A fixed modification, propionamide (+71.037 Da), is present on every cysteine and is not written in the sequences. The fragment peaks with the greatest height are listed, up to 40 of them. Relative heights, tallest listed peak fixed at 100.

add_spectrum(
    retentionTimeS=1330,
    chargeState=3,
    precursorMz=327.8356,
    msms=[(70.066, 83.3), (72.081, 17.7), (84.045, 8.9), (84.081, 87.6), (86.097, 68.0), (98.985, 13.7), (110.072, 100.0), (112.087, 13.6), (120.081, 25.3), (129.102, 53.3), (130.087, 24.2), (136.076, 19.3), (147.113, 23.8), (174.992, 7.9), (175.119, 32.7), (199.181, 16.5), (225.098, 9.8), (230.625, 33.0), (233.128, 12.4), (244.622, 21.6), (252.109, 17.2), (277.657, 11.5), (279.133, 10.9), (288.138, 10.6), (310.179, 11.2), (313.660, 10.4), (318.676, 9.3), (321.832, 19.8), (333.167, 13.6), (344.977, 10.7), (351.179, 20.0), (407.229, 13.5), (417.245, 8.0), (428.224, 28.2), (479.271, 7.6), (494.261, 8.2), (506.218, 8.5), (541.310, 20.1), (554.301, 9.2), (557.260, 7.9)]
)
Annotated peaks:
- y1, 147.113
- y2, 310.179
- y3, 407.229
- y4, 494.261
- b2, 252.109
- b3, 351.179
- b4++, 244.622
- b5++, 288.138
- y1-H2O, 129.102
- y1-NH3, 130.087
- b3-H2O, 333.167
- b5-H2O, 557.260
- b5-H2O++, 279.133
- precursor-H2O+++, 321.832
- int(HS), 225.098
- imm. P, 70.066
- imm. V, 72.081
- imm. K-NH3, 84.081
- imm. H, 110.072
- imm. Y, 136.076
Candidates:
1. HNVHSPYK | 0.99
Calculated monoisotopic mass: 980.4828 Da; Mass error: +2.2 ppm; Matched intensity: 62%; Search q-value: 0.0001; Precursor neutral mass: 980.485 Da

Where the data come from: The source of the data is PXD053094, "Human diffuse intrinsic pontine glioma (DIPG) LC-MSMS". Species sampled: Homo sapiens. Conditions of this sample: material: anti-Flag immunoprecipitate from whole-cell lysate; extract: Flag affinity pull-down, SDS-PAGE gel bands. The digesting enzyme was trypsin. Mass spectrometer: Q Exactive HF. Fragmentation method: HCD.